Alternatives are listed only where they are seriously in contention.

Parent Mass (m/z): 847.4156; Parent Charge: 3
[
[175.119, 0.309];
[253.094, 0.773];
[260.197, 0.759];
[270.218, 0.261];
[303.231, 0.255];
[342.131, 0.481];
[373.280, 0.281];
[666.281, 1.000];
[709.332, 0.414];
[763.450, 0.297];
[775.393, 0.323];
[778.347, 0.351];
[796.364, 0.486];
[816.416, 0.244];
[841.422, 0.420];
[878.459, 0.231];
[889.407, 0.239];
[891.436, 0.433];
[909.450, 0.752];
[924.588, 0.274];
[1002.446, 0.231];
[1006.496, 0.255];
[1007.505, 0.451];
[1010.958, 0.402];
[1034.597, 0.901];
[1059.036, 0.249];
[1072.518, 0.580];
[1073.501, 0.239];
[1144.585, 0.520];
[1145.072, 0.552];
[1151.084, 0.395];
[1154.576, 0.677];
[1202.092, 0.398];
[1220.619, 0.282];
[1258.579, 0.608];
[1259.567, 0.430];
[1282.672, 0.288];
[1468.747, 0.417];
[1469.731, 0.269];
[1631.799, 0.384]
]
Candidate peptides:
  HNGTGGK(+57.02)SIYGEKFEDENFILK: moderate
Observed mass: 2539.225 Da
Explained peaks: 260.197: y2; 373.280: y3; 709.332: b7; 763.450: y6; 778.347: b8-H2O; 796.364: b8; 816.416: y13(2+); 841.422: precursor-H2O(3+); 878.459: y7; 889.407: b16(2+); 891.436: b9-H2O; 909.450: b9; 1002.446: b18-NH3(2+); 1007.505: y8; 1010.958: b18(2+); 1072.518: b10; 1145.072: y20(2+); 1154.576: y9; 1202.092: y21(2+); 1258.579: b12; 1282.672: y10; 1468.747: y12; 1631.799: y13

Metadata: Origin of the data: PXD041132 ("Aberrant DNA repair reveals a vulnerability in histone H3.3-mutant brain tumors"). Sample: Homo sapiens. Conditions of this sample: strain: U2OS; material: cells (histone gel bands from total extract). Proteins were proteolysed with trypsin. These are HCD spectra acquired on Q Exactive HF.